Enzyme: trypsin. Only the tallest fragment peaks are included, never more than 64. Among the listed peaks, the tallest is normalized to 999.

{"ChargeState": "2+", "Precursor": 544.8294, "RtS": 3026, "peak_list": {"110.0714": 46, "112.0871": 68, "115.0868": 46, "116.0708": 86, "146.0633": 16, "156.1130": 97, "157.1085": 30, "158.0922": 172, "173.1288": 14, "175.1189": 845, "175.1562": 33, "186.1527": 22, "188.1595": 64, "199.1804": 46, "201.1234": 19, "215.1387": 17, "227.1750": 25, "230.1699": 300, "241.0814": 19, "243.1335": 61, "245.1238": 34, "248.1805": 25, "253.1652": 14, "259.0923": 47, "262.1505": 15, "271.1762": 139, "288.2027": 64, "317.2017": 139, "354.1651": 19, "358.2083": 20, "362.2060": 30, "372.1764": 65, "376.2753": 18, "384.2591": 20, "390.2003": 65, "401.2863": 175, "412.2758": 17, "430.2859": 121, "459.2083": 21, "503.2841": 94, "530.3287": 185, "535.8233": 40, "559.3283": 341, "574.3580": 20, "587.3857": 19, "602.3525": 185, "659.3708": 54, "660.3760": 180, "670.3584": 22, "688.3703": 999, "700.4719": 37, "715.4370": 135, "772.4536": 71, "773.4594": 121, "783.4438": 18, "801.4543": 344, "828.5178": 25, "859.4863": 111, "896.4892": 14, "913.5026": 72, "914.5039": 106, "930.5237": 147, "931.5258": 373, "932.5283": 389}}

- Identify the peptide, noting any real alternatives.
  [TMT6plex]-SLEEIIR (98%)

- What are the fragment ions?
  112.09: imm. R-17
157.11: y1-18
158.09: y1-17
175.12: y1
199.18: II-28 internal
215.14: LE-28 internal
227.18: II internal
230.17: whole tag
241.08: EE-18 internal
243.13: LE internal
259.09: EE internal
271.18: y2-17
288.20: y2
317.20: b1
354.17: LEE-18 internal
372.18: LEE internal
384.26: y3-17
401.29: y3
412.28: b2-18
430.29: b2
530.33: y4
535.82: p-18^2
559.33: b3
659.37: y5
660.38: a4
670.36: b4-18
688.37: b4
772.45: y6
773.46: a5
783.44: b5-18
801.45: b5
Another precursor seems to contribute: [TMT6plex]-C[Carbamidomethyl]LVILSR [z=2] - y2 262.15, b2 503.28, y5 587.39, b3 602.35, y6 700.47, b4 715.44, b5 828.52